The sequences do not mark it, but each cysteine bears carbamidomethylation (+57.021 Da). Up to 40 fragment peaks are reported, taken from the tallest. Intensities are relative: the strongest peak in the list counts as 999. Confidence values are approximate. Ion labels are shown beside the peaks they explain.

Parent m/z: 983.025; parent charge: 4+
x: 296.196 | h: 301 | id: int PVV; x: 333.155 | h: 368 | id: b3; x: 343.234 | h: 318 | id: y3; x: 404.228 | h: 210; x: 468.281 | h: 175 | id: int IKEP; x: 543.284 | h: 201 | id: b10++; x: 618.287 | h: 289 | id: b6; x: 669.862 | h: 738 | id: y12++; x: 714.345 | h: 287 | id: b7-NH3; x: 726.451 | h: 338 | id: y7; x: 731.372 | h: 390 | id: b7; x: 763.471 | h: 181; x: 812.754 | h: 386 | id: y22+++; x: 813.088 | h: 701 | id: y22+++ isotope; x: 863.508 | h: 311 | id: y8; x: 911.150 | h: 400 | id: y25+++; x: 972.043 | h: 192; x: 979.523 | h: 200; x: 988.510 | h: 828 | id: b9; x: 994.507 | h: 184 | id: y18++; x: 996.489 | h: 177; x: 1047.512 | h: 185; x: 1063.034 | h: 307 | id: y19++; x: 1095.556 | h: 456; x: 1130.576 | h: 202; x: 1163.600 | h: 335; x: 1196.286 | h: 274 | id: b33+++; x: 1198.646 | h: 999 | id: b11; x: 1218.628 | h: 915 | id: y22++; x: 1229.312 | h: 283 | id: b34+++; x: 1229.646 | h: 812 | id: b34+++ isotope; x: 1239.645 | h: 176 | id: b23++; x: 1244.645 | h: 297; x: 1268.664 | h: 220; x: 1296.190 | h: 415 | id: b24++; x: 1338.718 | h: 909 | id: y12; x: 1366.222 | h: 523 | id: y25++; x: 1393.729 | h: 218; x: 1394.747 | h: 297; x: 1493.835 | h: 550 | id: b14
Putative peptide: FANVDAIKEPIPVVPTIHYQMGGIPTNYHGQVVVPK [0.90]
Mods: none
Chemical formula: C182H282N46O49S
Cleavages seen: 15 of 35
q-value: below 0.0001
From protein: Succinate dehydrogenase flavoprotein subunit (sdhA, Q0K8F9)
Location: 341-376
Protein's organism: Cupriavidus necator
Neutral mass: 3928.071 Da

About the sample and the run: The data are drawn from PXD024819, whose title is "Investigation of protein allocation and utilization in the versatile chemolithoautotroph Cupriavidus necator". This one is from Cupriavidus necator H16. Experimental condition: strain: H16 (DSM 428); genome: GCA_000009285.2; material: whole cells; setting: chemostat steady state; medium: minimal medium, ammonium limitation (fructose carbon source); dilution rate: 0.20 per hour. Proteins were digested with trypsin. Acquisition details: instrument Q Exactive HF, fragmentation HCD.